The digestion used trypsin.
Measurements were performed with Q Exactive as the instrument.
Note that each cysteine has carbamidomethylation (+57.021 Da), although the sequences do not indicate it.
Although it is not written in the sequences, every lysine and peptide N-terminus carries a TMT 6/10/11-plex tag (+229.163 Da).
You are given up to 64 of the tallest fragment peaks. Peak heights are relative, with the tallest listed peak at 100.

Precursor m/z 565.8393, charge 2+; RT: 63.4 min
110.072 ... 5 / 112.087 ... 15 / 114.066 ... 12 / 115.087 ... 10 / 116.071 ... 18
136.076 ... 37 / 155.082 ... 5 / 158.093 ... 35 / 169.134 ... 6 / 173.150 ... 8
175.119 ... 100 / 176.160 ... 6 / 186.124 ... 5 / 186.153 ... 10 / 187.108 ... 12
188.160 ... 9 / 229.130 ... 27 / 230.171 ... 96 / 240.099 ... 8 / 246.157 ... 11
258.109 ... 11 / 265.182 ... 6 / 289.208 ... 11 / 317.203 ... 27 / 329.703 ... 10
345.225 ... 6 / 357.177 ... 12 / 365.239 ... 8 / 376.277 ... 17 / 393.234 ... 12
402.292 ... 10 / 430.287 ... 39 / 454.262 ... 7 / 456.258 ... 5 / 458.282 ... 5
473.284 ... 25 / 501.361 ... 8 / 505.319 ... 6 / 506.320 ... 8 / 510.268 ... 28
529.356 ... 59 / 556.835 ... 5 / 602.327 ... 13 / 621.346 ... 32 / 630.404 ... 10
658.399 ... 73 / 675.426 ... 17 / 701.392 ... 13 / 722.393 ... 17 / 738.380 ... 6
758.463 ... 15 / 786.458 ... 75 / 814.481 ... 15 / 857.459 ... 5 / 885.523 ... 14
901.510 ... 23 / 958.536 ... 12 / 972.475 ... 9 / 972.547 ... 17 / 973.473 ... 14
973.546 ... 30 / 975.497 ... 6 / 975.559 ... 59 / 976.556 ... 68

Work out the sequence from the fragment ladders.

Since the precursor at m/z 565.8393 has charge 2+, its neutral mass is 1129.664 Da.

y series, C-terminal residue first, counted from water plus a proton (19.018):
y1 175.119: +156.101 = R
y2 246.157: +71.038 = A
y3 345.225: +99.068 = V
y4 473.284: +128.059 = Q
y5 602.327: +129.043 = E
y6 701.392: +99.065 = V
y7 814.481: +113.089 = L/I
The gap from the last y ion to the whole peptide (MH+) is 316.19, which corresponds to S with the terminal +229.16

Take a proton (1.007) as the start and read the b series from the N-terminus:
b1 317.203: +316.196 = S with the terminal +229.16
b2 430.287: +113.084 = L/I
b3 529.356: +99.069 = V
b4 658.399: +129.043 = E
b5 786.458: +128.059 = Q
b6 885.523: +99.065 = V
Step from the last b ion to MH+ less water: 227.14 = possibly A + R, or L/I + N, or Q + V (order not shown)

The assignment is SLVEQVAR, and calculation gives its mass as 1129.666 Da. The steps do not tell L from I, so the letters chosen there are not shown by the ladders.

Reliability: confident
Fragment ions: 175.119 y1 | 246.157 y2 | 345.225 y3 | 473.284 y4 | 602.327 y5 | 701.392 y6 | 814.481 y7 | 317.203 b1 | 430.287 b2 | 529.356 b3 | 658.399 b4 | 786.458 b5 | 885.523 b6 | 158.093 y1-NH3 | 229.130 y2-NH3 | 456.258 y4-NH3 | 289.208 a1 | 402.292 a2 | 501.361 a3 | 630.404 a4 | 758.463 a5 | 556.835 precursor-H2O++ | 240.099 internal-EQ-H2O | 258.109 internal-EQ | 357.177 internal-VEQ | 112.087 imm(R-NH3) | 230.171 whole tag